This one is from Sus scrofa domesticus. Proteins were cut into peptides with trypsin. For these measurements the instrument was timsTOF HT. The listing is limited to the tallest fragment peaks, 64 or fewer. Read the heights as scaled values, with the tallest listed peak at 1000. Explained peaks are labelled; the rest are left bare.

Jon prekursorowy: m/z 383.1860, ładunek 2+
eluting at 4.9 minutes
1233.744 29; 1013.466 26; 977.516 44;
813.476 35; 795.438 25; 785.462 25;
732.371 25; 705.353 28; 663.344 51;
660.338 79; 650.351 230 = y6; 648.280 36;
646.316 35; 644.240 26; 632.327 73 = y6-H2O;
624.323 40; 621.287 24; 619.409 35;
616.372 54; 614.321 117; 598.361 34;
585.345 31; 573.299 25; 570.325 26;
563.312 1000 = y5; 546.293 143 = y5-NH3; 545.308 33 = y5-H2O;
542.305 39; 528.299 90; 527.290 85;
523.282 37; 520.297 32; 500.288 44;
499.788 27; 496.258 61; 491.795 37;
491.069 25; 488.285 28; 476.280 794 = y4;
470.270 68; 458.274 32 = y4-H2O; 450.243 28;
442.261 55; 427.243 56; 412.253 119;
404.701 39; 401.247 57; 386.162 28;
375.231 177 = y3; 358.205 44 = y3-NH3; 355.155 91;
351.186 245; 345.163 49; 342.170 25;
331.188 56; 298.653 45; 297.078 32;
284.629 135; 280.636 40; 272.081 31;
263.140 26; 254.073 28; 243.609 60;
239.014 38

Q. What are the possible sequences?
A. DSSTLSR - confident, 98%

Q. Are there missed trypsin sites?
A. No.

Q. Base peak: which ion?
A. The ion at m/z 563.312 is y5, corresponding to the last 5 residues (STLSR), charge 1+.

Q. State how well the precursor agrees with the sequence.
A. Calculation gives m/z 383.1905, hence an error of -11.7 ppm.